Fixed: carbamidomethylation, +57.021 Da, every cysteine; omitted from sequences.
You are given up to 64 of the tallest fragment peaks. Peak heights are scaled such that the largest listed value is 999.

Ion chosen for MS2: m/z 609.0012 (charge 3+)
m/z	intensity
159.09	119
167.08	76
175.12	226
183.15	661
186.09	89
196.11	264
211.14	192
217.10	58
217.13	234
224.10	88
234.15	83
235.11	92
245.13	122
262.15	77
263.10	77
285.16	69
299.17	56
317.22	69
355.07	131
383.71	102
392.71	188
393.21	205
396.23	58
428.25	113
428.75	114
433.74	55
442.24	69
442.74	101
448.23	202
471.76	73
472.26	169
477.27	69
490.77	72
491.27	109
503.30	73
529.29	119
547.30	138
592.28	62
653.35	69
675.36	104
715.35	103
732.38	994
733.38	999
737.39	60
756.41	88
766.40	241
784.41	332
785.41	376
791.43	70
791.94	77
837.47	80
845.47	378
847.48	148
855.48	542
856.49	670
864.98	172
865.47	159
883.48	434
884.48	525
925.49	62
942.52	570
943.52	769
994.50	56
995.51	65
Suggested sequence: PFQRPASVPIGQVWSR
Probability: 99%
PTMs: none
Molecular formula: C84H129N25O21
Calculated mass: 1823.9795 Da
Error: +1.3 ppm
Cleavages seen: 11 of 15
Organism: Bombyx mori
Observed mass: 1823.982 Da
Specificity: one end was not made by the enzyme
Stretches of unproven order: P1-F2, Q3-R4, P5-S7
Fragment annotation: {"732.38": "y6", "942.52": "y8", "855.48": "a8", "883.48": "b8", "845.47": "y7", "784.41": "b7", "766.40": "b7-H2O", "217.13": "a2", "175.12": "y1", "448.23": "y3", "392.71": "b7^2", "865.47": "b8-H2O", "547.30": "y4", "245.13": "b2", "529.29": "b4", "159.09": "W immonium", "675.36": "y5", "715.35": "y6-NH3", "383.71": "b7-H2O^2", "756.41": "a7", "262.15": "y2", "471.76": "y8^2", "490.77": "b9^2", "285.16": "int GQV", "442.24": "b8^2", "925.49": "y8-NH3", "396.23": "int PIGQ", "299.17": "int IGQ"}

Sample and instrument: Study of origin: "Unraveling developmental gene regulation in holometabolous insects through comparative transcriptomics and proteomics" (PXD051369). The sample comes from Bombyx mori. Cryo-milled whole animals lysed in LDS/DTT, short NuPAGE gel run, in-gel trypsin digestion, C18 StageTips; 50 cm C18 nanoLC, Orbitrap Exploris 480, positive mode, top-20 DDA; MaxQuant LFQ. Sample details: material: whole animal; time: egg, freshly laid (white); stage: egg. Protease used: trypsin. Fragmentation: HCD; instrument: Orbitrap Exploris 480.